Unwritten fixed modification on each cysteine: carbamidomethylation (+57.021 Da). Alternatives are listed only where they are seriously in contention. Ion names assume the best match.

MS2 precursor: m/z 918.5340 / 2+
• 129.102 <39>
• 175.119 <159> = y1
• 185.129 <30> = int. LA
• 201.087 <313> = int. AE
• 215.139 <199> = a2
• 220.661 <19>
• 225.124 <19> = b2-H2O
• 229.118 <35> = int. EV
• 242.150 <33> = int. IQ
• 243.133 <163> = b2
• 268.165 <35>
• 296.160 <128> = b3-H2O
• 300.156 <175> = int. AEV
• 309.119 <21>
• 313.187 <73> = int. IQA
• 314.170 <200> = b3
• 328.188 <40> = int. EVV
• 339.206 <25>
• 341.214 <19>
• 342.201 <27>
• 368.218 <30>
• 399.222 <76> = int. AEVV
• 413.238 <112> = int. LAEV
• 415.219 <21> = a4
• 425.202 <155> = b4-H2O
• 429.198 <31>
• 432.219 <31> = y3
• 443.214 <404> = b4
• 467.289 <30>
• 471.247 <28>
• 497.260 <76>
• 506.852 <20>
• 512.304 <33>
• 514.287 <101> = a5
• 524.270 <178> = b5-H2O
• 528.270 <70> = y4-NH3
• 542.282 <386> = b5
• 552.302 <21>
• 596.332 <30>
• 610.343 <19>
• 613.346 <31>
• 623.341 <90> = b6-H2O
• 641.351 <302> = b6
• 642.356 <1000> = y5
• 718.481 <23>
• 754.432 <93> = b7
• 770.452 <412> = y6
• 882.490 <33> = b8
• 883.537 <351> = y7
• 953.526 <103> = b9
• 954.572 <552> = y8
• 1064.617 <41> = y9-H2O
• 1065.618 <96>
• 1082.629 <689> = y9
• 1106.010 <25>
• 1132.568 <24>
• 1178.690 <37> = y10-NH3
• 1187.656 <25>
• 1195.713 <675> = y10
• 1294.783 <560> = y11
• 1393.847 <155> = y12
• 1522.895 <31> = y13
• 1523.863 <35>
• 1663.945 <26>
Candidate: ELAEVVIQALKPIQER [0.99]
Formula: C82H142N22O25 | Bonds covered: 12 of 15 | Species: Helicobacter pylori | Measured neutral mass: 1835.053 Da

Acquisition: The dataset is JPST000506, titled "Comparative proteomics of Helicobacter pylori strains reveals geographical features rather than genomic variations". The sample: organism: Helicobacter pylori. Proteolytic enzyme: trypsin.